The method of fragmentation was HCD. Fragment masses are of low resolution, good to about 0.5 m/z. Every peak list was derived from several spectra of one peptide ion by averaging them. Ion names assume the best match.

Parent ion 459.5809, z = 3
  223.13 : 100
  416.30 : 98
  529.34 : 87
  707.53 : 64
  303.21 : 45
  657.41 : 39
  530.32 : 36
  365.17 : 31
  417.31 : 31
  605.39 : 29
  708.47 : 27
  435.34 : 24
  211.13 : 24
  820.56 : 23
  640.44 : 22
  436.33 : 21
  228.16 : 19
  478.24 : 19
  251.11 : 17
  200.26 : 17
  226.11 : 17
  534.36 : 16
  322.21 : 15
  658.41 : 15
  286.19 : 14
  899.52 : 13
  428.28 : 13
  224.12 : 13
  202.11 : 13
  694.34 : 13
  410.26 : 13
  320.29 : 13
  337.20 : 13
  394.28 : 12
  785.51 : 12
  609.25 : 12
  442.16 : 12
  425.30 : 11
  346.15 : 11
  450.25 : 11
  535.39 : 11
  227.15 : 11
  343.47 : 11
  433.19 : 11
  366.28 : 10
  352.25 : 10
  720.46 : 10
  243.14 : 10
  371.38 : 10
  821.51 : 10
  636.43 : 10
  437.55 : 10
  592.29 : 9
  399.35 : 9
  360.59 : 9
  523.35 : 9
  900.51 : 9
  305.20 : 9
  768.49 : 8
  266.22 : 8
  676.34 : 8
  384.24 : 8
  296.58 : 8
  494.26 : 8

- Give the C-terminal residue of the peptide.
  R = arginine.

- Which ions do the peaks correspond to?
    303.21 y2
  416.30 y3
  529.34 y4
  657.41 y5
  785.51 y6
  899.52 y7
  251.11 b2
  365.17 b3
  478.24 b4
  592.29 b5
  296.58 b5++
  360.59 b6++
  286.19 y2-NH3
  384.24 y6-H2O++
  223.13 a2
  337.20 a3
  450.25 y7++ or a4
  366.28 b3 isotope
  417.31 y3 isotope
  530.32 y4 isotope
  658.41 y5 isotope
  900.51 y7 isotope

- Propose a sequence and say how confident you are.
  SYNLNQQLLQR
Assignment confidence: 99%

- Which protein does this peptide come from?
  Probable cyclic di-GMP phosphodiesterase PdeK (pdeK, P37649), residues 223 to 233.

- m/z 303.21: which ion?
  You are looking at y2 at m/z 303.21, which corresponds to the last 2 residues (QR), charge 1+.

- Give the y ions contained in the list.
  y2, y3, y4, y5, y6 and y7.

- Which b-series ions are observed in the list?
  b2, b3, b4, b5 and b6.